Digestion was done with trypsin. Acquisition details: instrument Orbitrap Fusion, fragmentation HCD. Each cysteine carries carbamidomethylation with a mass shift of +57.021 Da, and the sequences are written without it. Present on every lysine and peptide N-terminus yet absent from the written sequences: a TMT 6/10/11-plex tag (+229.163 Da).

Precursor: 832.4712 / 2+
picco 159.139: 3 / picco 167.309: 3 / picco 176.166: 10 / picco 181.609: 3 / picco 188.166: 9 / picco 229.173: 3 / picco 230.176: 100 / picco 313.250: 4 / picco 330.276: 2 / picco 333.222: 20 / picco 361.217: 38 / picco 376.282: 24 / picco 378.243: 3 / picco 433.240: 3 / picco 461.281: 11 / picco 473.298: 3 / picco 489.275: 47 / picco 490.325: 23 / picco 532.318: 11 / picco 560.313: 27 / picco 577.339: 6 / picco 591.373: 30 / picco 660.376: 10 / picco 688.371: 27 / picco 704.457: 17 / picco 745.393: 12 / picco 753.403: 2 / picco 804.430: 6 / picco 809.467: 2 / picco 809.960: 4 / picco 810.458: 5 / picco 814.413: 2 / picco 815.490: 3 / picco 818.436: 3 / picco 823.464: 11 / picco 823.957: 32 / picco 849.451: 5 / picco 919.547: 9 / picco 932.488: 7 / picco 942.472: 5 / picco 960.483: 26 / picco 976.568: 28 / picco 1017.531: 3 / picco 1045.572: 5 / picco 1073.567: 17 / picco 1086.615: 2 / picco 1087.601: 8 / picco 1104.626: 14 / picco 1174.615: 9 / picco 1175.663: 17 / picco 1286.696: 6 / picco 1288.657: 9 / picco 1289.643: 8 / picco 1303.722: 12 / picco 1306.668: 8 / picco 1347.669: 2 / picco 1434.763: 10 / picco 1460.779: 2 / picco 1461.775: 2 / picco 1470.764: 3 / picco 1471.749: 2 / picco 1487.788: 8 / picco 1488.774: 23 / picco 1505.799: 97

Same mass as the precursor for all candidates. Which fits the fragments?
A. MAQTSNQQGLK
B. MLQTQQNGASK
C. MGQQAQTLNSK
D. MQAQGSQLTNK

D fits best.

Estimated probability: 0.99
Peak identities:
y1	376.282
y2	490.325
y3	591.373
y4	704.457
y6	919.547
y7	976.568
y8	1104.626
y9	1175.663
y10	1303.722
b1	361.217
b2	489.275
b3	560.313
b4	688.371
b5	745.393
b7	960.483
b8	1073.567
b9	1174.615
b10	1288.657
y2-NH3	473.298
y5-NH3	815.490
y8-H2O	1086.615
y8-NH3	1087.601
y10-NH3	1286.696
b6-H2O	814.413
b7-H2O	942.472
a1	333.222
a2	461.281
a3	532.318
a4	660.376
a7	932.488
a8	1045.572
precursor-H2O(2+)	823.464
precursor-NH3(2+)	823.957